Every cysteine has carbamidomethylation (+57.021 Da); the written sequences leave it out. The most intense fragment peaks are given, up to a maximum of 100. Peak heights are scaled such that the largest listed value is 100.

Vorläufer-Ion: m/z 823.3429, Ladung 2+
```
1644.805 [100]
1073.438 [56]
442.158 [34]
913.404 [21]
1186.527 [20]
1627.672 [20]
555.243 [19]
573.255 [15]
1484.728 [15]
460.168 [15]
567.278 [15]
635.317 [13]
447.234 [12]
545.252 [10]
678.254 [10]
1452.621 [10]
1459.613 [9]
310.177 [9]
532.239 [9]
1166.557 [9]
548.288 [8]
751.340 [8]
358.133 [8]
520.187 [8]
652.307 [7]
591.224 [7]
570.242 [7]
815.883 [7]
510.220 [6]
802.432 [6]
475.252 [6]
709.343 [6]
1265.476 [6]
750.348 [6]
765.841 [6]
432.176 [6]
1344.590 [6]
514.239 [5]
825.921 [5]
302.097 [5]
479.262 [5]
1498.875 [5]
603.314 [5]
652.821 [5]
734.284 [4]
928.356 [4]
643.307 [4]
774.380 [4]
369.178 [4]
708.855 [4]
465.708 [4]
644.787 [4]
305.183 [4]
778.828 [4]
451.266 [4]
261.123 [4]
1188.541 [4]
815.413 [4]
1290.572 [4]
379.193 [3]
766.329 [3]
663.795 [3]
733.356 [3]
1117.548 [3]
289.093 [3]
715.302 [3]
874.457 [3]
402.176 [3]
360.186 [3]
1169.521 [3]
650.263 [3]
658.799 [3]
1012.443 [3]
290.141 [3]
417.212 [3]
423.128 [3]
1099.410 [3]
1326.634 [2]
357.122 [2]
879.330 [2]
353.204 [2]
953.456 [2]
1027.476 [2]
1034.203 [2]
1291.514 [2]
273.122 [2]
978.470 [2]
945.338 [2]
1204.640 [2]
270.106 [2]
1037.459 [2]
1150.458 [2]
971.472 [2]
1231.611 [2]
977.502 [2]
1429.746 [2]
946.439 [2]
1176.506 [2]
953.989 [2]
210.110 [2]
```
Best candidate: N[+0.9840]ADGTICYDSTHYK (99%)
Modifications: deamidation on N1
Monoisotopic mass: 1644.6726 Da
Precursor mass error: -0.8 ppm
Matched intensity: 37%
Protein: Aldo-keto reductase family 1 member A1 (AKR1A1, P14550)
Residues: 128-141
Organism: Homo sapiens
Fragment ions:
y2 310.177
y3 447.234
y4 548.288
y5 635.317
y6 750.348
y7 913.404
y8 1073.438
y9 1186.527
y11 1344.590
y12 1459.613
y13 2+ 765.841
b3 302.097
b5 460.168
b6 573.255
y11-H2O 2+ 663.795
b5-H2O 442.158
b6-H2O 555.243
b8-NH3 879.330
a5 432.176
internal THY 402.176

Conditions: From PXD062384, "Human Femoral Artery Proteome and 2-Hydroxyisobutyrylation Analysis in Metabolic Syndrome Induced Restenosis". organism=Homo sapiens. Proteolytic enzyme: trypsin. For these measurements the instrument was timsTOF Pro. Fragment m/z values are singly charged equivalents where a charge could be assigned, and as recorded otherwise.